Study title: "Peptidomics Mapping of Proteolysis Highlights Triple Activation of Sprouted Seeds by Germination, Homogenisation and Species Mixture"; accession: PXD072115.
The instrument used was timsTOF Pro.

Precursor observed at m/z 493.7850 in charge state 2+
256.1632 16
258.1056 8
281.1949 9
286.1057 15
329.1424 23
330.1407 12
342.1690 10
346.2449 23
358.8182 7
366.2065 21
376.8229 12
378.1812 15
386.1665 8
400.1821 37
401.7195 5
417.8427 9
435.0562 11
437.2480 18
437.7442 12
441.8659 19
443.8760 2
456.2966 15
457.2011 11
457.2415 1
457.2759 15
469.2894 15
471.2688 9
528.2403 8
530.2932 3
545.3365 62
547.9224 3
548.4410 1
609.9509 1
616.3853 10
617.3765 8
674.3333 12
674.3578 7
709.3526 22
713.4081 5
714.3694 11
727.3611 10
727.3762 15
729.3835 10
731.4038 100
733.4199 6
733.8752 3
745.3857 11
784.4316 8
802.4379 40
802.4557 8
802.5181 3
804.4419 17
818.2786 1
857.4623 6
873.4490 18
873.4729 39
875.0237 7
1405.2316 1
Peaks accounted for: y(7) (731.4038); y(5) (545.3365); y(8) (802.4379); y(9) (873.4729); internal-AADA (329.1424); y(3) (346.2449); y(7)²⁺ (366.2065); y(9)²⁺ (437.2480); b(3) (256.1632); y(4)-NH3 (457.2759); y(7)-NH3 (714.3694); y(6) (616.3853); internal-DAAQ (386.1665); internal-AAD (258.1056); y(8)-H2O (784.4316); y(7)-H2O (713.4081); y(8)²⁺ (401.7195)
Candidate peptides: {"LAADAAQKAK": "99%"}
Modified residues: none | Formula: C42H75N13O14 | Calculated monoisotopic mass: 985.5556 Da | Error: -0.2 ppm | Share of listed intensity explained: 51% | Cleavages seen: 6 of 9 | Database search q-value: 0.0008 | Protein's organism: Cicer arietinum | Precursor neutral mass: 985.555 Da | Peptide ends: one end was not made by the enzyme | Order not shown by the fragments: A6-Q7, K8-K10